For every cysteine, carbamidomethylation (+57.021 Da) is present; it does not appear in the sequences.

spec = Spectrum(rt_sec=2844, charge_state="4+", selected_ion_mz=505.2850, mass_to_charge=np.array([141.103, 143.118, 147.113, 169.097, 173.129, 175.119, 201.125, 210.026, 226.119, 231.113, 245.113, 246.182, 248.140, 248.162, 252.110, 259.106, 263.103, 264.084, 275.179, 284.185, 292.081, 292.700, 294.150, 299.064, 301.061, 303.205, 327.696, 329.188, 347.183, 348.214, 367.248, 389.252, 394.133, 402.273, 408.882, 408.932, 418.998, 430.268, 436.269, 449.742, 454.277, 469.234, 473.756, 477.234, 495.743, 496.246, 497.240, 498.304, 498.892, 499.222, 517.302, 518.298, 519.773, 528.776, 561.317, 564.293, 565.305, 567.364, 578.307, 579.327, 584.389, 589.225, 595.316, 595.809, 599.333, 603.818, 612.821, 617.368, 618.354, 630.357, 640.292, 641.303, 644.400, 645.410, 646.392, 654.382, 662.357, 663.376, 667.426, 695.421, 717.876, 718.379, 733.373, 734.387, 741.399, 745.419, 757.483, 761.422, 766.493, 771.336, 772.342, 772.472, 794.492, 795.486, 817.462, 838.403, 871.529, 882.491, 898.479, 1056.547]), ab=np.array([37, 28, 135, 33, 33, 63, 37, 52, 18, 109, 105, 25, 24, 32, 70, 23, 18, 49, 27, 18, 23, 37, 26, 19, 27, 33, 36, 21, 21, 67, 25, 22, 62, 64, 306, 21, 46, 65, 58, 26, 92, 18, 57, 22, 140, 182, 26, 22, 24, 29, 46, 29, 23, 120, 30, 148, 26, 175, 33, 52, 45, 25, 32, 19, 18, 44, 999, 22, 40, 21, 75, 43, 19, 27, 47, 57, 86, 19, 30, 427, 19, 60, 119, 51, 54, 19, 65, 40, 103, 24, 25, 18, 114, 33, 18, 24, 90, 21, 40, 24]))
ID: RPISLQVPAGTHDKETIR
Posterior probability: 99%
Mods: none; Formula: C87H148N28O27; Monoisotopic mass: 2017.1069 Da; Explained intensity: 53%; Backbone bonds with an ion: 13 of 17; Organism: Pristionchus pacificus; Order not fixed by the main ion series: R1-I3, G10-T11, T16-I17
Peaks accounted for: y1 (175.119); y3 (389.252); y4 (518.298); y5 (646.392); y6 (761.422); y7 (898.479); y7^2 (449.742); y9 (1056.547); y9^2 (528.776); y10^2 (564.293); y11^2 (612.821); y11^3 (408.882); y12^2 (662.357); b3 (367.248); b4 (454.277); b5 (567.364); b5^2 (284.185); b6 (695.421); b6^2 (348.214); b7 (794.492); y9-18^2 (519.773); y11-18^2 (603.818); y13-17^2 (717.876); b4-18 (436.269); b5-18^2 (275.179); a6 (667.426); a7 (766.493); internal PA-28 (141.103); internal PA (169.097); internal IS-28 (173.129); internal IS (201.125); internal PAG (226.119)
Likely also present: QFDTDVGVK [z=2] - y1 (147.113); y2 (246.182); y3 (303.205); y4 (402.273); y5 (517.302); y7 (733.373)

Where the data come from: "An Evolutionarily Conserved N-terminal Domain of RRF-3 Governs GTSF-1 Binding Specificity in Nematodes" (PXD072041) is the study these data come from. The study covers Caenorhabditis briggsae and Pristionchus pacificus. The study tests whether the nematode GTSF-1 binds the RNA-dependent RNA polymerase RRF-3, rather than PIWI, across nematode species, and maps the binding domain. Immunoprecipitation with mass spectrometry of GTSF-1 from gravid adult lysates of C. briggsae and P. pacificus was compared with rabbit IgG control pull-downs or gtsf-1 deletion animals, with 4 biological replicates. Sample conditions: material: whole animals (gravid adults); genotype: wild type; treatment: IgG control (rabbit IgG); time: adult; extract: immunoprecipitation. Digested with trypsin. Fragmentation: HCD; instrument: Q Exactive Plus.